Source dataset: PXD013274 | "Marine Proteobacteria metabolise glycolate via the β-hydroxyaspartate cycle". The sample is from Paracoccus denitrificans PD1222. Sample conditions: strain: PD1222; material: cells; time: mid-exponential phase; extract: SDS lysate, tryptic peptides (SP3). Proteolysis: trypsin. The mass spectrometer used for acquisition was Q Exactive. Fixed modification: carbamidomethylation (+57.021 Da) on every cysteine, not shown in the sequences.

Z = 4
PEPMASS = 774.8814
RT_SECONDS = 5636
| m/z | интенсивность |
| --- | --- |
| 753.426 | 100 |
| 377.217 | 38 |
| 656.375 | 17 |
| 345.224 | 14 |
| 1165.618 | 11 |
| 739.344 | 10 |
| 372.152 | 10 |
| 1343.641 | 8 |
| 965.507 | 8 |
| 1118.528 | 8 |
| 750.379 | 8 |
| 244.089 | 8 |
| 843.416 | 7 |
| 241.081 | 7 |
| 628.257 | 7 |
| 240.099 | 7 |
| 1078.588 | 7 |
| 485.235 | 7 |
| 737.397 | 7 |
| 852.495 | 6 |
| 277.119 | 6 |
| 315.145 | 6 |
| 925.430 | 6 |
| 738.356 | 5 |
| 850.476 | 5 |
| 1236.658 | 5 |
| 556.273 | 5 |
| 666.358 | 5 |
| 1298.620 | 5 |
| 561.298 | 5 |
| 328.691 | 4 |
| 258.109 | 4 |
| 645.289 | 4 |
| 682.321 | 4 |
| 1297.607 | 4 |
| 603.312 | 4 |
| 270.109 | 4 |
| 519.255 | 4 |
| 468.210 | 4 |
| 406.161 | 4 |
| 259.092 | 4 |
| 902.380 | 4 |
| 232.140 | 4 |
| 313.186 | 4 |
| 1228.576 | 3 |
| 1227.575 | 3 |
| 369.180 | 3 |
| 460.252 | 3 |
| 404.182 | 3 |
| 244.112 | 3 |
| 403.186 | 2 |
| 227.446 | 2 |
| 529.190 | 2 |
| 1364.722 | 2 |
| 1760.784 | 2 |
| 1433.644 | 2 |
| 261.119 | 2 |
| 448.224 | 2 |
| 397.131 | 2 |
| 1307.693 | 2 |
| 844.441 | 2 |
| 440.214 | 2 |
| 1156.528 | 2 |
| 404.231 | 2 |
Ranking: {"DGAQLADFSGRPQPGDVFEEQVPPVDLGR": "90%"}
Modifications: none | Molecular formula: C135H206N38O46 | Explained intensity: 61% | Backbone bonds with an ion: 11 of 28 | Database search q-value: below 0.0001 | Taxon: Paracoccus denitrificans
Fragment assignments: 753.426 = y7, 377.217 = y7^2+, 656.375 = y6, 345.224 = y3, 372.152 = b4, 1343.641 = b13, 1118.528 = b11, 241.081 = int(EE-H2O), 240.099 = int(EQ-H2O), 485.235 = b5, 852.495 = y8, 277.119 = int(FE), 556.273 = b6, 328.691 = y6^2+, 258.109 = int(EQ), 645.289 = int(PGDVFE), 270.109 = int(PGD), 468.210 = b5-NH3, 406.161 = int(FEE), 259.092 = int(EE), 232.140 = y2, 313.186 = int(AQL), 369.180 = int(PGDV), 460.252 = y4